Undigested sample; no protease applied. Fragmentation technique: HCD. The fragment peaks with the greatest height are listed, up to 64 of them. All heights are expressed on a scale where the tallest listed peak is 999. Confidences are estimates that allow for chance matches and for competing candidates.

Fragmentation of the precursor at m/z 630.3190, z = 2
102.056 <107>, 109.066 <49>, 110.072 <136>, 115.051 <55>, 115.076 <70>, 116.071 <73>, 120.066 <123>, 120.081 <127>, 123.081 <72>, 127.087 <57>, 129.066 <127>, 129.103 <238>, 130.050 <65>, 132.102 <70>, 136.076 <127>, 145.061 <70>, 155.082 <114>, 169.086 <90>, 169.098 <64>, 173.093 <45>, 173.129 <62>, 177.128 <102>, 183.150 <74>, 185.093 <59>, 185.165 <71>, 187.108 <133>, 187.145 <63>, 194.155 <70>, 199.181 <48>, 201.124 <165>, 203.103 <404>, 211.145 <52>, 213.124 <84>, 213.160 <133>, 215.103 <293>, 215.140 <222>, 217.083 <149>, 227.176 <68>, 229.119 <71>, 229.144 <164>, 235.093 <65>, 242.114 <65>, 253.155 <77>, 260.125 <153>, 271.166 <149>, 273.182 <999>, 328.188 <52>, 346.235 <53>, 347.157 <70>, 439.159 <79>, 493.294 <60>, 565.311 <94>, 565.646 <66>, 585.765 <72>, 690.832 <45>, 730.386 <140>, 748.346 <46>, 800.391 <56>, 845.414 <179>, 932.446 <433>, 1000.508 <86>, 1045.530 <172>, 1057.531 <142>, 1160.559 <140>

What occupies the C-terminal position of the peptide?
Serine, S.

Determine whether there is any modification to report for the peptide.
No, none.

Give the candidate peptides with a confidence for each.
VDLSDNRISGPS 99%

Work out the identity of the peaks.
y(2)-18 (185.093) | a(2) (187.108) | y(2) (203.103) | b(2) (215.103) | y(3)-18 (242.114) | y(3) (260.125) | b(3) (328.188) | y(4) (347.157) | y(7) (730.386) | b(7) (800.391) | y(8) (845.414) | y(9) (932.446) | b(9) (1000.508) | y(10) (1045.530) | b(10) (1057.531) | y(11) (1160.559)

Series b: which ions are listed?
b2, b3, b7, b9 and b10.

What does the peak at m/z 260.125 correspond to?
The peak at m/z 260.125 belongs to y(3), i.e. the last 3 residues (GPS), charge 1+.